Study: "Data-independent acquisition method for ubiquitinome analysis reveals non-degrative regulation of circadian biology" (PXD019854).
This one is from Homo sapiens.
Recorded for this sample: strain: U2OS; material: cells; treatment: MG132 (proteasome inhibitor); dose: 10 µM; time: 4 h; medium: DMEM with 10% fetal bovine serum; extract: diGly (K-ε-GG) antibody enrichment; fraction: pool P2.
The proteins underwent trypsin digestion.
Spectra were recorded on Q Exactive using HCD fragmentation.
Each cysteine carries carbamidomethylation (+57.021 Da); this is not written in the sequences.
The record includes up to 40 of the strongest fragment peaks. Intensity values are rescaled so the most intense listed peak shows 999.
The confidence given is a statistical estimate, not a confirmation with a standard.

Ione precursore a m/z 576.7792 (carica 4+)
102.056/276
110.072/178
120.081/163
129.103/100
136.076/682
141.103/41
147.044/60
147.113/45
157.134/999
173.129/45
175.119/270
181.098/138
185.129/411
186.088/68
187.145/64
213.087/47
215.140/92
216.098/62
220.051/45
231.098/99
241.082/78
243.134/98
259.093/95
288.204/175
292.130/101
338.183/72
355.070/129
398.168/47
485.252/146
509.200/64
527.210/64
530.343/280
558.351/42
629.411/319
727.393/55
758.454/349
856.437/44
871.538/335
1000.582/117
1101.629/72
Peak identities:
ion	m/z
y1 +R	175.119
y2 +Y	338.183
y3 +F	485.252
y4 +K[+114.0429]	727.393
y4(3+)	243.134
y5 +E	856.437
b2 +YQ	292.130
E immonium	102.056
H immonium	110.072
F immonium	120.081
Y immonium	136.076
ID: YQVGVHYELTEEEK[+114.0429]FYR, probability 90%
Molecular formula: C105H150N26O33
Precursor error: +0.8 ppm
Intensity explained: 32%
Bond coverage: 6 of 16
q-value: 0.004
Source protein: Cytoplasmic dynein 1 heavy chain 1 (DYNC1H1, Q14204)
Taxon: Homo sapiens
Observed mass: 2303.088 Da